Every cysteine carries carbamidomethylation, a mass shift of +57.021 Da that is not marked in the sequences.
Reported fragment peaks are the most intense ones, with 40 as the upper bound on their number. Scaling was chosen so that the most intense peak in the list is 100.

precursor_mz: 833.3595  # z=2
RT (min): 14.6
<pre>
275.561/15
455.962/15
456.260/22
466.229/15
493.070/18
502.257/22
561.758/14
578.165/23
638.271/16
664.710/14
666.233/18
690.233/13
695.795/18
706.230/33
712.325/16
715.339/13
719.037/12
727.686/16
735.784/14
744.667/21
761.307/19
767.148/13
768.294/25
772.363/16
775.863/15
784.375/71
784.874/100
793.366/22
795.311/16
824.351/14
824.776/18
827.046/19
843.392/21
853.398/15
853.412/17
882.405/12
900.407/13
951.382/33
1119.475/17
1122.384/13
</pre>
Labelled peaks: b4 at 456.260 | y4 at 502.257 | b14++ at 695.795 | b7 at 715.339 | b8 at 772.363 | precursor-H3PO4++ at 784.375 | precursor-H3PO4++ 13C at 784.874 | precursor-H2O++ at 824.351 | b9 at 843.392 | y9-H3PO4 at 853.398 | b10-H2O at 882.405 | b10 at 900.407 | y9 at 951.382
Peptide: RLADSGDGAGPS[Phospho]PEEK
Match confidence: probable
Modified residues: phosphorylation on S12
Bond coverage: 7 of 15
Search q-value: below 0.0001
Species: Homo sapiens
Neutral mass: 1664.704 Da
Stretches of unproven order: R1-D4, S5-D7, P11-S12, P13-E14, E15-K16

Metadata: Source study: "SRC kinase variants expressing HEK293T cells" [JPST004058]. Taxonomy: Homo sapiens. The sample: strain: HEK293T; material: cell lysate; extract: TiO2 phosphopeptide enrichment. The digesting enzyme was trypsin.